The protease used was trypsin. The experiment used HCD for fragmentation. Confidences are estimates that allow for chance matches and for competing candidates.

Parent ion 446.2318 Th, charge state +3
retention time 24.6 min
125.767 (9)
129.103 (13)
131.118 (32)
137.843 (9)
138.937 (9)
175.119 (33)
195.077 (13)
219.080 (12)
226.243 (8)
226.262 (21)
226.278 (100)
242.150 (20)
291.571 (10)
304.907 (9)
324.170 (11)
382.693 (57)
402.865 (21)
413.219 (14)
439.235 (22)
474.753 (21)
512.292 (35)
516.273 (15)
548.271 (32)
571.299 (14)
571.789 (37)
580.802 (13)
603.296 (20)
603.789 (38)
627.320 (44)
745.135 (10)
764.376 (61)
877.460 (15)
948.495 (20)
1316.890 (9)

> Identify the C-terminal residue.
Arginine, symbol R.

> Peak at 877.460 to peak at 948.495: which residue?
The observed gap, 71.035, agrees with the residue mass of alanine (A), 71.037.

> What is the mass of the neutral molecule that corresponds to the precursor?
(m/z − 1.00728) × 3 = 1335.674 Da.

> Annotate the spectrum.
175.119 (y1), 512.292 (y4), 627.320 (y5), 764.376 (y6), 382.693 (y6 2+), 877.460 (y7), 439.235 (y7 2+), 948.495 (y8), 474.753 (y8 2+), 548.271 (y9 2+), 242.150 (b2), 516.273 (y9-CH4SO 2+), 603.296 (y10-H2O 2+), 603.789 (y10-NH3 2+), 219.080 (int(M[Oxidation]A))

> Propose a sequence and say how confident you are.
LQM[Oxidation]ALHDTHVR
Chance of being right: 0.99
Alternatives: nothing close